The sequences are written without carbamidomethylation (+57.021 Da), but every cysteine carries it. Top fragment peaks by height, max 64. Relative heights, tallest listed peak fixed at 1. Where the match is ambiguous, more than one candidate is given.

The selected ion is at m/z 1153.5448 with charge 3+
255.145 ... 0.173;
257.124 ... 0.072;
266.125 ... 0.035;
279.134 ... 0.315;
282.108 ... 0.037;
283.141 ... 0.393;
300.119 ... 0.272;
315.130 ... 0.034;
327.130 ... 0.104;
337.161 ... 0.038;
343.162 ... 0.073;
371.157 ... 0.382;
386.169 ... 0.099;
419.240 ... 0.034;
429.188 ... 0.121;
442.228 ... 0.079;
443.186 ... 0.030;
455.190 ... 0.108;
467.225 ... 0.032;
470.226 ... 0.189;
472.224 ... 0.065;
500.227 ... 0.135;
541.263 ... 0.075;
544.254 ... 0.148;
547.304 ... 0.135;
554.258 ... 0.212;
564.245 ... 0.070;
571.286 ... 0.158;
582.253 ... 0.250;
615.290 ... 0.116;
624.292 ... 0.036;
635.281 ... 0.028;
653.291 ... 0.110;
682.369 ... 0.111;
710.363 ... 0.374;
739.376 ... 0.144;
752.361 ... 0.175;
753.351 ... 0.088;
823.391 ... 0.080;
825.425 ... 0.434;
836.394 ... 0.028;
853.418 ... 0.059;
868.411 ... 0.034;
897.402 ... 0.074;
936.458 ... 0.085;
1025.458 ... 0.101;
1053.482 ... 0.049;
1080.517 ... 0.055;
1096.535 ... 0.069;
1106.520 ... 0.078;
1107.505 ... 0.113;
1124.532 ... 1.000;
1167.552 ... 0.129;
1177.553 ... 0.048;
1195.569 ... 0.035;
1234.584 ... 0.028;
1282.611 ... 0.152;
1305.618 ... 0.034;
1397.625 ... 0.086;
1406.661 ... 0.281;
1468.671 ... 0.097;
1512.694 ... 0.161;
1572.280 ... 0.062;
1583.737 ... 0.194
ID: AGQEGKPNDQVPGGAPSDAVATESNQQPIAHGAYP, probability 99%
Share of listed intensity explained: 71% | Residues whose order the peaks leave open: A1-Q3, P7-D9, P12-A15, S17-V20, T22-E23, N25-Q27, P28-I29, H31-A33, Y34-P35
Assigned peaks: b3 (257.124); int AHG (266.125); y2 (279.134); int PSD-18 (282.108); int PGGA (283.141); int PSD (300.119); int GQE (315.130); int PND (327.130); int AHGA (337.161); int DQV (343.162); int APSD (371.157); b4 (386.169); int PIAH (419.240); int HGAY (429.188); b5 (443.186); int PNDQ (455.190); int PGGAPS (467.225); int PSDAV (470.226); int PSDAVA (541.263); y5 (544.254); b6-17 (554.258); b6 (571.286); y6 (615.290); b16^2+ (752.361); y8 (825.425); y17-18^2+ (868.411); b9 (897.402); y9-17 (936.458); b10 (1025.458); y21-18^2+ (1053.482); a11 (1096.535); b11-18 (1106.520); b11-17 (1107.505); b11 (1124.532); y11 (1195.569); y12 (1282.611); b15 (1406.661); y14 (1512.694); y15 (1583.737)

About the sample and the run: The origin of the sample is Sordaria macrospora. Proximity labeling (BioID) with a smaller miniTurboID biotin ligase was tested in the filamentous fungus Sordaria macrospora, using the STRIPAK interactor SCI1 as bait. Strains expressing SCI1-TurboID, SCI1-miniTurboID (complementing a sci1 deletion) or free TurboID (control) were grown in three biological replicates, and biotinylated proteins were enriched and identified by label-free LC-MS. Experimental condition: material: mycelium, biotin affinity-enriched proteins; medium: Biomalt maize medium. Digestion was done with trypsin. The measurements were made on Q Exactive HF. The software merged each recognised isotope cluster into one peak at charge 1.